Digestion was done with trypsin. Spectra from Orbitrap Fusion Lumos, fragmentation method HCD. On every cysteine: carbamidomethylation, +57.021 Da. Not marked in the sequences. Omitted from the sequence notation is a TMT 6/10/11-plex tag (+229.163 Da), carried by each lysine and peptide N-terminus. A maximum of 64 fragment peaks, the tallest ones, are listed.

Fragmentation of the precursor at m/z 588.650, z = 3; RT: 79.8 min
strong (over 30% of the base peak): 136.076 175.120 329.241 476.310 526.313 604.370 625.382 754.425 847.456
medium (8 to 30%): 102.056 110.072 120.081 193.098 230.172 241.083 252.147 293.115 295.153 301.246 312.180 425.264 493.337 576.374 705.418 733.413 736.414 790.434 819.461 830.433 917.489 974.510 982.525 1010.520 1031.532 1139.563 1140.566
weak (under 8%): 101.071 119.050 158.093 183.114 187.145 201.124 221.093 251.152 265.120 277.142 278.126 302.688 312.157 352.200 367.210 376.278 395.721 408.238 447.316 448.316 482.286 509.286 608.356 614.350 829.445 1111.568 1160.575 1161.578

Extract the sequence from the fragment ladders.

Precursor neutral mass is 1762.928 Da (m/z 588.650, charge state 3+).

The y ladder begins at 19.018 (water plus a proton) and is read from the C-terminus:
y1 175.120: +156.102 = R
y2 312.180: +137.060 = H
y3 425.264: +113.084 = L/I
y4 526.313: +101.049 = T
y5 625.382: +99.069 = V
y6 754.425: +129.043 = E
y7 917.489: +163.064 = Y
y8 974.510: +57.021 = G
y9 1031.532: +57.022 = G
y10 1160.575: +129.043 = E
From: last y ion; to: whole peptide (MH+); difference: 603.36 = unidentified residues

Reading from the N-terminal end, the b series starts at a proton (1.007):
b1 329.241: +328.234 = V with the terminal +229.16
b2 476.310: +147.069 = F
b3 604.370: +128.060 = Q
b4 733.413: +129.043 = E
b5 790.434: +57.021 = G
b6 847.456: +57.022 = G
b7 1010.520: +163.064 = Y
b8 1139.563: +129.043 = E

The peptide VFQEGGYEVTLHR is the match, with a theoretical mass of 1762.921 Da. The steps do not tell L from I, so the letters chosen there are not shown by the ladders.

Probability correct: 99%
Explained peaks: 175.12 y(1) +R, 312.18 y(2) +H, 425.26 y(3) +L, 526.31 y(4) +T, 625.38 y(5) +V, 754.43 y(6) +E, 917.49 y(7) +Y, 974.51 y(8) +G, 1031.53 y(9) +G, 1160.58 y(10) +E, 329.24 b(1) +V, 476.31 b(2) +F, 604.37 b(3) +Q, 733.41 b(4) +E, 790.43 b(5) +G, 847.46 b(6) +G, 1010.52 b(7) +Y, 1139.56 b(8) +E, 158.09 y(1)-NH3, 295.15 y(2)-NH3, 408.24 y(3)-NH3, 509.29 y(4)-NH3, 608.36 y(5)-NH3, 736.41 y(6)-H2O, 829.45 b(6)-H2O, 830.43 b(6)-NH3, 301.25 a(1), 448.32 a(2), 576.37 a(3), 705.42 a(4), 819.46 a(6), 982.53 a(7), 1111.57 a(8), 183.11 internal-VT-H2O, 193.10 internal-GY-CO, 201.12 internal-VT, 221.09 internal-GY, 251.15 internal-LH, 265.12 internal-YE-CO, 293.12 internal-YE, 352.20 internal-TLH, 101.07 Imm-Q, 102.06 Imm-E, 110.07 Imm-H, 120.08 Imm-F, 136.08 Imm-Y, 230.17 tag ion, 1140.57 b(8) M+1, 1161.58 y(10) M+1